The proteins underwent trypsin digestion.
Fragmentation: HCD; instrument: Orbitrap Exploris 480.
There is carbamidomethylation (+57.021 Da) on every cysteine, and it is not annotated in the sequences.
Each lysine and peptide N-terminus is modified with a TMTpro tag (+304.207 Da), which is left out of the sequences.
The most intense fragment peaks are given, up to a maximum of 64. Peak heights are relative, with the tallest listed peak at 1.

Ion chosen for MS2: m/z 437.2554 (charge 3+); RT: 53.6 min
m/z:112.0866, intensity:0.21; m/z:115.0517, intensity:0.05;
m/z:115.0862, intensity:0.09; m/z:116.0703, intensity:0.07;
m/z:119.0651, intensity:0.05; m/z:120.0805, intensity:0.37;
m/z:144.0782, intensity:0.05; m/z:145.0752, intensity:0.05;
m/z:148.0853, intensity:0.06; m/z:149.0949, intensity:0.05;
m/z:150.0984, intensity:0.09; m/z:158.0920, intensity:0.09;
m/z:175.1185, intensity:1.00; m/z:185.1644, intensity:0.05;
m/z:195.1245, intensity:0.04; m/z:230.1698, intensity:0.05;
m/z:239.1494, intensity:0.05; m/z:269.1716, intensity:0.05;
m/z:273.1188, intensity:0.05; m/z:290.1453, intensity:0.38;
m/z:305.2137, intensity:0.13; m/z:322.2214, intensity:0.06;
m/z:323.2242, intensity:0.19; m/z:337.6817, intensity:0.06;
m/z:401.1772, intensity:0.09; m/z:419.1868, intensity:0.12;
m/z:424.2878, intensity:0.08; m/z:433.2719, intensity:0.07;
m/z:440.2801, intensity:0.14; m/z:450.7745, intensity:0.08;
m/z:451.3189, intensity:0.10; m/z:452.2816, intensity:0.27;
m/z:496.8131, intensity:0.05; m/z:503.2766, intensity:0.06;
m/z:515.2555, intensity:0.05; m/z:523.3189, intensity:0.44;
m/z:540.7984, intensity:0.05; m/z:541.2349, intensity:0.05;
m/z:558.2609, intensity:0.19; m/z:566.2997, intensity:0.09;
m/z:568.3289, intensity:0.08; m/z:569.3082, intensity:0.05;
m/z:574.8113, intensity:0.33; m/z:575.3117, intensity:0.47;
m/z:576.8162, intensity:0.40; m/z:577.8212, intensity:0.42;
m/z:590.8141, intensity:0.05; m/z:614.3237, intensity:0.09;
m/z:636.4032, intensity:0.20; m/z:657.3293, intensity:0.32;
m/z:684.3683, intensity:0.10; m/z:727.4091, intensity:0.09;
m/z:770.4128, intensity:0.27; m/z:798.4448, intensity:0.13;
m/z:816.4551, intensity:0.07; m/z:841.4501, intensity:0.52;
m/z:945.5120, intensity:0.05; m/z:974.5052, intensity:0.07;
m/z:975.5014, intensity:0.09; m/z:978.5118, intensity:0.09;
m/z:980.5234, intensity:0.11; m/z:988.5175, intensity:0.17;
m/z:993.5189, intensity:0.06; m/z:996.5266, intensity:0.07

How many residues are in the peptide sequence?
8 residues in total.

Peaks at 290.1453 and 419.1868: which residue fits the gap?
Gap 129.0415: glutamate (E), residue mass 129.0426.

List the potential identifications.
FALVREDR
Certainty: 99%

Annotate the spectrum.
112.0866	immonium R-NH3
120.0805	immonium F
158.0920	y1-NH3
175.1185	y1
273.1188	y2-NH3
290.1453	y2
305.2137	cleaved tag
337.6817	y5(2+)
401.1772	y3-H2O
419.1868	y3
424.2878	a1
452.2816	b1
523.3189	b2
558.2609	y4-NH3
568.3289	b7(2+)
636.4032	b3
657.3293	y5-NH3
770.4128	y6-NH3
841.4501	y7-NH3

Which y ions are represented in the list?
y1, y2, y3 and y5.

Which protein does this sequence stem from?
Alpha-1B-glycoprotein (A1BG, P04217), residues 334 to 341.